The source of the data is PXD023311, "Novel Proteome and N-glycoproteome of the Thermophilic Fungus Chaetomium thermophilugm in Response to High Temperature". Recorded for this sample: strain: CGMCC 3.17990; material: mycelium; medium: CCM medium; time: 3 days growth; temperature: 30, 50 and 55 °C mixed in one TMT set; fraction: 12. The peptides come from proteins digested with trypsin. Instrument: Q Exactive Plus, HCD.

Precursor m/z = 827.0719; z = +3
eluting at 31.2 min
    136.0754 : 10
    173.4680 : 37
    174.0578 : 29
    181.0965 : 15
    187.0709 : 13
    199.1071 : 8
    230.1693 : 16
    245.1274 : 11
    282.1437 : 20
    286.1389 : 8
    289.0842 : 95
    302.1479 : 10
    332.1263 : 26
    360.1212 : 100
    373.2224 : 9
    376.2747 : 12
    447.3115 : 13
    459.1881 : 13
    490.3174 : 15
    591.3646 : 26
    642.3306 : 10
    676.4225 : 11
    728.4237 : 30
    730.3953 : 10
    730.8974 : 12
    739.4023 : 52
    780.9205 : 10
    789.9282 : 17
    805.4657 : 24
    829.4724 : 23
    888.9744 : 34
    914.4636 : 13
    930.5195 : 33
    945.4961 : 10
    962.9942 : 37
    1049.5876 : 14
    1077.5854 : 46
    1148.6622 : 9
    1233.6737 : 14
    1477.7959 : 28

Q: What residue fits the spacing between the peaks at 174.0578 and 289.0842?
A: The observed gap, 115.0264, agrees with the residue mass of aspartate (D), 115.0269.

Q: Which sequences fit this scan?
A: (+42.01)-MDAVDEPTTPFGVFTTHTNK(+229.16)
Chance of being right: 99%

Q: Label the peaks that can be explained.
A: b3 360.1212, b2 289.0842, y11²⁺ 739.4023, y7 1077.5854, y14²⁺ 888.9744, y6 930.5195, y4 728.4237, b1 174.0578, y11 1477.7959, a3 332.1263, y3 591.3646, y5 829.4724, y12²⁺ 789.9282, whole tag 230.1693, int PT-H2O 181.0965, y2 490.3174, y9 1233.6737, b4 459.1881, int DA 187.0709, y11-H2O²⁺ M+1 730.8974, y1 376.2747, int PF 245.1274, y11-H2O²⁺ 730.3953, y12-H2O²⁺ 780.9205, int PFG 302.1479, int PT 199.1071, int DAV 286.1389

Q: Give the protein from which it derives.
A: GPI inositol-deacylase winged helix domain-containing protein (CTHT_0070780, G0SFH0, Chaetomium thermophilum), residues 1 to 20.

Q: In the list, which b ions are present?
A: b1, b2, b3 and b4.

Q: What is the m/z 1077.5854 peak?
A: That's y7 at m/z 1077.5854, in other words the last 7 residues (FTTHTNK), charge 1+.